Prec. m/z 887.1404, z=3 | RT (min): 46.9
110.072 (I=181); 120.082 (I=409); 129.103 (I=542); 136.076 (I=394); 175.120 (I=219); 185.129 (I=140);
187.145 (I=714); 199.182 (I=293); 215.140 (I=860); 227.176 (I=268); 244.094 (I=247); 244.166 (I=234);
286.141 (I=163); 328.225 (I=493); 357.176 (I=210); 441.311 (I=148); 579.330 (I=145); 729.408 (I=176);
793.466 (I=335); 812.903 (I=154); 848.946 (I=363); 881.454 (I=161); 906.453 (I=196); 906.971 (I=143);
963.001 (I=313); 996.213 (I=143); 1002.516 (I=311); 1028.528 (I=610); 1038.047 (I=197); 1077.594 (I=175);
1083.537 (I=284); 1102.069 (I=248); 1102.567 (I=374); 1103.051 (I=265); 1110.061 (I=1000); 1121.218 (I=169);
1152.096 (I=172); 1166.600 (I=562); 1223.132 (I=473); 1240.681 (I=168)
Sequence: TLLLYMLDNRADYGNITLLYGAR 99%
Modified residues: none
Precursor mass error: +5.8 ppm
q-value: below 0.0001
Protein match: Hydrogenase, putative (DVU_2399, Q729F2)
Location: 135-157
Marked peaks: {"imm. Y": 136.08, "y1": 175.12, "a2": 187.15, "int(LL-CO)": 199.18, "b2": 215.14, "int(LL)": 227.18, "b3": 328.23, "b4": 441.31, "y5": 579.33, "y7": 793.47, "y15 2+": 848.95, "precursor-NH3 3+": 881.45, "y16 2+": 906.45, "y17 2+": 963.00, "y18 2+": 1028.53, "y10": 1077.59, "y19 2+": 1110.06, "y20 2+": 1166.60, "y21 2+": 1223.13, "y11": 1240.68}

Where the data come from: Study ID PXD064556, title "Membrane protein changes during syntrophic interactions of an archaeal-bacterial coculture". Species listed for the study: Nitratidesulfovibrio vulgaris str. Hildenborough and Methanococcus maripaludis S2. The enzyme used for digestion was trypsin. Instrument: Orbitrap Exploris 480, HCD.